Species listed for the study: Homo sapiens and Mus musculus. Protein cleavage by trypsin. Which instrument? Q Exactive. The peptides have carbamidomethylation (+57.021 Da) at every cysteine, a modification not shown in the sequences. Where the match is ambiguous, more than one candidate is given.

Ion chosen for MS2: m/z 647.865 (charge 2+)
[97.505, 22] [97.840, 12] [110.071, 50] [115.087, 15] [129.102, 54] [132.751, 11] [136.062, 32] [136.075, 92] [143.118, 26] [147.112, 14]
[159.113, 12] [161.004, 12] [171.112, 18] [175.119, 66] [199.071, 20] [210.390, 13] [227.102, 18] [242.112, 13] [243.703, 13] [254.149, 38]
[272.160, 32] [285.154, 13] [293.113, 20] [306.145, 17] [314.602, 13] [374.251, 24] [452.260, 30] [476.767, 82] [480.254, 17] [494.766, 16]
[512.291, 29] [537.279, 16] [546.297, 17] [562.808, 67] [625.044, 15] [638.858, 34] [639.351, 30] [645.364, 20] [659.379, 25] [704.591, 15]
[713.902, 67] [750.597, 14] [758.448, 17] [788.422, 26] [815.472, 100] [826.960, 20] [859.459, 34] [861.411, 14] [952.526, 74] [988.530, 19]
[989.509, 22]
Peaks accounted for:
- y1 +R, 175.119
- y5, 645.364
- y6 +I, 758.448
- y7 +G, 815.472
- y8 +H, 952.526
- y8^2, 476.767
- y9^2 +A, 512.291
- y10^2 +T, 562.808
- b2 +GL, 171.112
- b3 +T, 272.160
- b5 +AH, 480.254
- b6 +G, 537.279
- b3-18, 254.149
- a2, 143.118
- a5, 452.260
- parent-18^2, 638.858
- parent-17^2, 639.351
- GIN internal, 285.154
- Imm-H, 110.071
Suggested sequence: GLTAHGINIKDR
Probability correct: 99%
Modifications: none
Chemical formula: C55H95N19O17
Matched intensity: 51%
Bonds covered: 7 of 11
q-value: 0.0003
Precursor neutral mass: 1293.715 Da
Looks chimeric with: AAYEAELGDARK, charge 2, m/z 647.32; its peaks: y1 147.112, b3 306.145, y3 374.251, y5 546.297, y6 659.379, y7 788.422, y8 859.459